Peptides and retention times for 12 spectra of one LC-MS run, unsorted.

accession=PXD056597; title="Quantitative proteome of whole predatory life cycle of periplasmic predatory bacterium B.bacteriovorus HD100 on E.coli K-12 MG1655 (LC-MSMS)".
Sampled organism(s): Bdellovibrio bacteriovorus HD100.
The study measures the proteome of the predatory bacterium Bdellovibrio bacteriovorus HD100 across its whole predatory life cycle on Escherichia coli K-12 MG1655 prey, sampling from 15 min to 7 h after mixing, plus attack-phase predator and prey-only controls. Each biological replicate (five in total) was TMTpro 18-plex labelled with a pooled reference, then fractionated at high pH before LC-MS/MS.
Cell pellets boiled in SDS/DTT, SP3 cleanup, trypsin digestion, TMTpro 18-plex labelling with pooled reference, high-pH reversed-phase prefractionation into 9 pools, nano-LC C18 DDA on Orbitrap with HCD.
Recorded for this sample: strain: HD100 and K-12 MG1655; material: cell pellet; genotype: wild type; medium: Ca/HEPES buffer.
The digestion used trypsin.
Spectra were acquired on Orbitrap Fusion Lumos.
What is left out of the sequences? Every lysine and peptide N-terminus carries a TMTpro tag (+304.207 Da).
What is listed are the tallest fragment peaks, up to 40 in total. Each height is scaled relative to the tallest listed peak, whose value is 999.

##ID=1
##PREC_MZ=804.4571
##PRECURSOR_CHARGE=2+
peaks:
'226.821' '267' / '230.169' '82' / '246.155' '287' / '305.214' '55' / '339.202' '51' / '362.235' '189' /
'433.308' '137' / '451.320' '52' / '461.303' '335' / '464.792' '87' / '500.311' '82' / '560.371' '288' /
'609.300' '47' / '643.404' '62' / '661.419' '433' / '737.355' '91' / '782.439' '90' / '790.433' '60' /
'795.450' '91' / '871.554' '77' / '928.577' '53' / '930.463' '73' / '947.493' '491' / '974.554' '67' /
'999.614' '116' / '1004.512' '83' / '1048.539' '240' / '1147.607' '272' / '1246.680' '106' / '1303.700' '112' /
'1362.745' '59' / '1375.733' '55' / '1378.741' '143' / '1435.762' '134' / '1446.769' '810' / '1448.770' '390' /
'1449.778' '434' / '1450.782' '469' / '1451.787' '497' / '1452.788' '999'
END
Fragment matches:
mz,ion
246.155,y2
609.300,y5
737.355,y7
947.493,y9
1048.539,y10
1147.607,y11
1246.680,y12
362.235,b1
461.303,b2
560.371,b3
661.419,b4
871.554,b6
928.577,b7
999.614,b8
1362.745,b11
930.463,y9-NH3
643.404,b4-H2O
433.308,a2
795.450,precursor-H2O^2
339.202,int. PIGA
305.214,intact tag
Interpretation: GVVTPIGAYAEAR
Match confidence: 99%
Recorded at 64.1 min

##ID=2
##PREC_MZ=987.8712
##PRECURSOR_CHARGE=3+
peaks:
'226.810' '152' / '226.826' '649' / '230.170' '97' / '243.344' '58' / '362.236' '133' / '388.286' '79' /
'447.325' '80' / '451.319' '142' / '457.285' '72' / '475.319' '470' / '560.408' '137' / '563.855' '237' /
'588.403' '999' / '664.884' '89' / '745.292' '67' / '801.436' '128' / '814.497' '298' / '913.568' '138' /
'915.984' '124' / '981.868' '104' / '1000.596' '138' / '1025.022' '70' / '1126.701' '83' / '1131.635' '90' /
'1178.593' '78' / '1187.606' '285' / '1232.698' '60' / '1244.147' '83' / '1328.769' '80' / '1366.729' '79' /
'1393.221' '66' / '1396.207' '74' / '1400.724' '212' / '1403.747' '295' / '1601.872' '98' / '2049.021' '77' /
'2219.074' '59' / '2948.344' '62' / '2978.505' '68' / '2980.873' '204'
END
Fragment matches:
mz,ion
451.319,y1
1126.701,y4
563.855,y4^2
1328.769,y6
664.884,y6^2
1601.872,y9
801.436,y9^2
915.984,y11^2
2049.021,y13
1025.022,y13^2
1187.606,y16^2
1244.147,y17^2
362.236,b1
475.319,b2
588.403,b3
814.497,b5
913.568,b6
1000.596,b7
1131.635,b8
1232.698,b9
1178.593,y16-H2O^2
1400.724,b11-NH3
447.325,a2
560.408,a3
981.868,precursor-H2O^3
Interpretation: GLLPEVSMTQGSESDNEKK
Match confidence: 99%
Recorded at 70.0 min

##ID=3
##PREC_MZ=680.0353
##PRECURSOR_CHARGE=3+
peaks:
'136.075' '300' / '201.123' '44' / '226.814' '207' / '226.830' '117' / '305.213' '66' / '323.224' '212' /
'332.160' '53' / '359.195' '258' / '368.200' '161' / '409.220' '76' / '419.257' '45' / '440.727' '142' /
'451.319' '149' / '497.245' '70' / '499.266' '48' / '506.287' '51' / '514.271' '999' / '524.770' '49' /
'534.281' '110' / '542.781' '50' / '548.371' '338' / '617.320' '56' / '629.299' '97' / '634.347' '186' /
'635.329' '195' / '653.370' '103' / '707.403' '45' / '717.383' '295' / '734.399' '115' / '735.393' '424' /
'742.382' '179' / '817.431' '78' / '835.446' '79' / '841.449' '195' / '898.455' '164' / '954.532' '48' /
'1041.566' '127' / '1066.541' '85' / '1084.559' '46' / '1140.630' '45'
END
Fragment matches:
mz,ion
514.271,y4
629.299,y5
742.382,y6
841.449,y7
954.532,y8
1041.566,y9
1140.630,y10
419.257,b2
506.287,b3
634.347,b4
735.393,b5
898.455,b6
1084.559,b8
497.245,y4-NH3
617.320,b4-NH3
717.383,b5-H2O
1066.541,b8-H2O
707.403,a5
201.123,int. SL
136.075,Y immonium
305.213,intact tag
Interpretation: GGSQTYVSLVIDPQNR
Match confidence: 99%
Recorded at 71.3 min

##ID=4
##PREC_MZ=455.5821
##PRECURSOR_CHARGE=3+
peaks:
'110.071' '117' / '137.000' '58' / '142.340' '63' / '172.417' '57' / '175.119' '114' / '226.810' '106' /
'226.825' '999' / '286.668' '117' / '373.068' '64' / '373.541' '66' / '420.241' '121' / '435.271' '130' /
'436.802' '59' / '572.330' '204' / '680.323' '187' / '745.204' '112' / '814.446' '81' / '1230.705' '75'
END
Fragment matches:
mz,ion
175.119,y1
435.271,y3
572.330,y4
286.668,y4^2
814.446,y6
420.241,b1
680.323,b3
110.071,H immonium
Interpretation: DMELHFLR
Match confidence: 99%
Recorded at 67.3 min

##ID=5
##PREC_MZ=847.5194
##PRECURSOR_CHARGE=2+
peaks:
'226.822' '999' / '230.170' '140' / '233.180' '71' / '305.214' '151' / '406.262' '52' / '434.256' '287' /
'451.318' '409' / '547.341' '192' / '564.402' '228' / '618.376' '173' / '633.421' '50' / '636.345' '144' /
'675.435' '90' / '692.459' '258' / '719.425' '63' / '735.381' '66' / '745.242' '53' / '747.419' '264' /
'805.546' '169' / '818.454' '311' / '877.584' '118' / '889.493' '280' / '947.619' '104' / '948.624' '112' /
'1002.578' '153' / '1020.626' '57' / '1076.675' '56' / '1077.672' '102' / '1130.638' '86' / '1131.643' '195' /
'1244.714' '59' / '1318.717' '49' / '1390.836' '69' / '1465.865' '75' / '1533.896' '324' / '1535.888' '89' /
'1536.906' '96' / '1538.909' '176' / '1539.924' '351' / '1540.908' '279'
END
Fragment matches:
mz,ion
451.318,y1
564.402,y2
692.459,y3
805.546,y4
947.619,y6
434.256,b1
547.341,b2
618.376,b3
747.419,b4
818.454,b5
889.493,b6
1002.578,b7
1130.638,b8
675.435,y3-NH3
406.262,a1
719.425,a4
305.214,intact tag
948.624,y6+i
Interpretation: ELAEAAIQLK
Match confidence: 99%
Recorded at 75.8 min

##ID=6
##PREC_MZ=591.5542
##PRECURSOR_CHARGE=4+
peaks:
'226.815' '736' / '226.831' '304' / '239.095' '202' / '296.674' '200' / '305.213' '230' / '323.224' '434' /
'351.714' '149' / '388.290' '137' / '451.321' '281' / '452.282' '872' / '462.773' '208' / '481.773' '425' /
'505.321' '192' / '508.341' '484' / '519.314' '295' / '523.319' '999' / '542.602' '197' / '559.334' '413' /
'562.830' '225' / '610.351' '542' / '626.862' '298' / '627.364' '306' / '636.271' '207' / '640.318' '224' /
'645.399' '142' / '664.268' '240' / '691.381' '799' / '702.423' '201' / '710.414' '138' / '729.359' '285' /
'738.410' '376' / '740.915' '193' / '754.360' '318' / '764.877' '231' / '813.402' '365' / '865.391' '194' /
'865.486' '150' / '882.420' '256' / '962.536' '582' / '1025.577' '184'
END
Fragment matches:
mz,ion
451.321,y1
508.341,y2
645.399,y3
702.423,y4
351.714,y4^2
865.486,y5
962.536,y6
481.773,y6^2
729.359,y10^2
764.877,y11^2
813.402,y12^2
542.602,y12^3
452.282,b1
523.319,b2
610.351,b3
738.410,b4
710.414,a4
664.268,int. PADENH
305.213,intact tag
Interpretation: FASQPADENHPYGHGK
Match confidence: 99%
Recorded at 42.2 min

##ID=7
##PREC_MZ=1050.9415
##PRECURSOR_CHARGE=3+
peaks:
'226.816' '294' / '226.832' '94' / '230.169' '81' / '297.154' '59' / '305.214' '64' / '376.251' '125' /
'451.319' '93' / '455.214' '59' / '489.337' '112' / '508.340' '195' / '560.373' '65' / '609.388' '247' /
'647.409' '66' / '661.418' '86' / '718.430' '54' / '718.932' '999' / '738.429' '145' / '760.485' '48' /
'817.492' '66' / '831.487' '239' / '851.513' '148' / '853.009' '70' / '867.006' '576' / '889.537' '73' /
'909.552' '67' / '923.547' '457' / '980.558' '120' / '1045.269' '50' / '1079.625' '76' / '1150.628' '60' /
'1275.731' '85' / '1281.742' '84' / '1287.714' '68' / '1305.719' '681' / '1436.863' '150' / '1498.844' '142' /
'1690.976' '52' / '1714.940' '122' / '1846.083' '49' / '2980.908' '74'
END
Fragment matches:
mz,ion
451.319,y1
508.340,y2
609.388,y3
738.429,y4
851.513,y5
980.558,y6
1079.625,y7
1305.719,y9
1714.940,y13
376.251,b1
489.337,b2
560.373,b3
647.409,b4
760.485,b5
889.537,b6
661.418,b7^2
1436.863,b8
718.932,b8^2
831.487,b10^2
867.006,b11^2
1846.083,b12
923.547,b12^2
1287.714,y9-H2O
1045.269,precursor-NH3^3
297.154,int. PQA
455.214,int. PEVE
305.214,intact tag
Interpretation: ALASLEKDPQAIPEVELETGK
Match confidence: 99%
Recorded at 80.8 min

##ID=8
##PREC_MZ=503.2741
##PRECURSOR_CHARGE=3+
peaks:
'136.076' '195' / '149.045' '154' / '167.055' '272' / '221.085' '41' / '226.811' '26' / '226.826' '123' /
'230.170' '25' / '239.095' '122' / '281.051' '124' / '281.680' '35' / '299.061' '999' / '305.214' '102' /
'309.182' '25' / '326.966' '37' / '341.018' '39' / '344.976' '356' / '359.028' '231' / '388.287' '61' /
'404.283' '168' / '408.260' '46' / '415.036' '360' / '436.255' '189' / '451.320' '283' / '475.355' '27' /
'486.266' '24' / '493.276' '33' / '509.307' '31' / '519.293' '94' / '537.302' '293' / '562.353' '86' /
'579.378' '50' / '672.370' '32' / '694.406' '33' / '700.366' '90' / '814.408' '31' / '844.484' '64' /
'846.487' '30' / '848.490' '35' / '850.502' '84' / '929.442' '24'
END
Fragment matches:
mz,ion
451.320,y1
579.378,y2
694.406,y3
436.255,b1
537.302,b2
700.366,b3
814.408,b4
929.442,b5
562.353,y2-NH3
281.680,y2-NH3^2
519.293,b2-H2O
408.260,a1
509.307,a2
672.370,a3
136.076,Y immonium
305.214,intact tag
Interpretation: MTYNDQK
Match confidence: 99%
Recorded at 45.2 min

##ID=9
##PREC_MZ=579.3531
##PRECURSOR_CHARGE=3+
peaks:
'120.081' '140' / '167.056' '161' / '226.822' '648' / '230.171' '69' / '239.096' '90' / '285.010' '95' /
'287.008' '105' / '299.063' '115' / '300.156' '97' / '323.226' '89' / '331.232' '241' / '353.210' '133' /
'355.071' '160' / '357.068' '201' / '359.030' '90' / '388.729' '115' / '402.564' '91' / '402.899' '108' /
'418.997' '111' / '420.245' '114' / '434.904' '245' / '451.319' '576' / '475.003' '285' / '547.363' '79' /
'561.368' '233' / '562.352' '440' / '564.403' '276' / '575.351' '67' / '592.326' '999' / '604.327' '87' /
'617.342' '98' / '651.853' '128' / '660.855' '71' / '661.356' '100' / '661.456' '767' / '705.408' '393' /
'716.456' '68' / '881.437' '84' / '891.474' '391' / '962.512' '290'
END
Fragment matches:
mz,ion
451.319,y1
564.403,y2
661.456,y3
331.232,y3^2
420.245,b1
592.326,b3
705.408,b4
891.474,b6
962.512,b7
300.156,int. IAD
Interpretation: DTAIADALPLK
Match confidence: 99%
Recorded at 77.0 min

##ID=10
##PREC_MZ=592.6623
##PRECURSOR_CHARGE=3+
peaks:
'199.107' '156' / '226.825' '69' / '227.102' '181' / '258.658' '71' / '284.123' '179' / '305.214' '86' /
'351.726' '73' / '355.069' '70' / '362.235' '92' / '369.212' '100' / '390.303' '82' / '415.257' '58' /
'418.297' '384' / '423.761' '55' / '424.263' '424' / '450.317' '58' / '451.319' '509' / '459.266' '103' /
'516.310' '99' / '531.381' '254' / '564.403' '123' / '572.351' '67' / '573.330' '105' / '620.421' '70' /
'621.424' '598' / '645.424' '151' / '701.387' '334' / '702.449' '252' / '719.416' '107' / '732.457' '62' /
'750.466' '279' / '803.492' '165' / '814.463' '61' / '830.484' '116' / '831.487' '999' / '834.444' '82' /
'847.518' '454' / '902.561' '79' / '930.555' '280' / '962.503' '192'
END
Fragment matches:
mz,ion
459.266,y4
572.351,y5
719.416,y6
834.444,y7
962.503,y9
362.235,b1
516.310,b3
573.330,b4
701.387,b5
305.214,intact tag
Interpretation: GPGGQIGADFIINGR
Match confidence: 99%
Recorded at 71.5 min

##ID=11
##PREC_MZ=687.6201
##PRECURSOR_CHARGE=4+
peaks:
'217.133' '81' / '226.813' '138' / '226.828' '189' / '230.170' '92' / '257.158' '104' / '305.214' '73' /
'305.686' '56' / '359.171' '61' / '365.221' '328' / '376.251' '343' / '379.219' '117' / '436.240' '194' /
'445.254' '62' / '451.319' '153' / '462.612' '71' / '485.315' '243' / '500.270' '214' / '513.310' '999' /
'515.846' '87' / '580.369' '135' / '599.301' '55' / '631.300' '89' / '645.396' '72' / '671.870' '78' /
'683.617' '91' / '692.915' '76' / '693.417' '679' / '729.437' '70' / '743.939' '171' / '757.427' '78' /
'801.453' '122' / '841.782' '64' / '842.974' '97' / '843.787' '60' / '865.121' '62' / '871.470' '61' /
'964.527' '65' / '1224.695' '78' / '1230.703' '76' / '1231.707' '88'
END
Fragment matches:
mz,ion
451.319,y1
515.846,y3^2
580.369,y4^2
693.417,y6^2
462.612,y6^3
743.939,y7^2
801.453,y8^2
376.251,b1
513.310,b2
257.158,b2^2
305.686,b3^2
757.427,b4
379.219,b4^2
871.470,b5
436.240,b5^2
500.270,b6^2
631.300,b8^2
485.315,a2
729.437,a4
359.171,int. PFN
305.214,intact tag
Interpretation: AHPFNQM[Oxidation]DTPEEFKK
Match confidence: 99%
Recorded at 54.6 min

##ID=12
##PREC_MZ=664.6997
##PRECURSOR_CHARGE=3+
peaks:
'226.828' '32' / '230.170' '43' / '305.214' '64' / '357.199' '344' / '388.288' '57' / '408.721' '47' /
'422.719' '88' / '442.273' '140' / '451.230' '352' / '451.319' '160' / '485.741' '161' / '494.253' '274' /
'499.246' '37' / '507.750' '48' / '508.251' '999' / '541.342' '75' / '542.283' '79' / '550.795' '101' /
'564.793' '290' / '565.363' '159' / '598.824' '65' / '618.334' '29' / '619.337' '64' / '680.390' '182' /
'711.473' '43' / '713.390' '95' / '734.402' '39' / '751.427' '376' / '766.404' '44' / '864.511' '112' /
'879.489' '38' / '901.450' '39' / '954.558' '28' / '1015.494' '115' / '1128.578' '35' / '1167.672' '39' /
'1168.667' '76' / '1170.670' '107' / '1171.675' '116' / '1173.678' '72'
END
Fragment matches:
mz,ion
451.319,y1
565.363,y2
680.390,y3
751.427,y4
864.511,y5
442.273,b1
541.342,b2
713.390,b4
357.199,b4^2
422.719,b5^2
901.450,b6
451.230,b6^2
1015.494,b7
508.251,b7^2
1128.578,b8
564.793,b8^2
734.402,y4-NH3
499.246,b7-H2O^2
305.214,intact tag
Interpretation: HVGDMGNLIADNK
Match confidence: 99%
Likely interfering peptide: AGADFIK, 2+, precursor 665.40. Ions: b4 619.337, y3 711.473, b5 766.404, b6 879.489, y6 954.558
Recorded at 60.8 min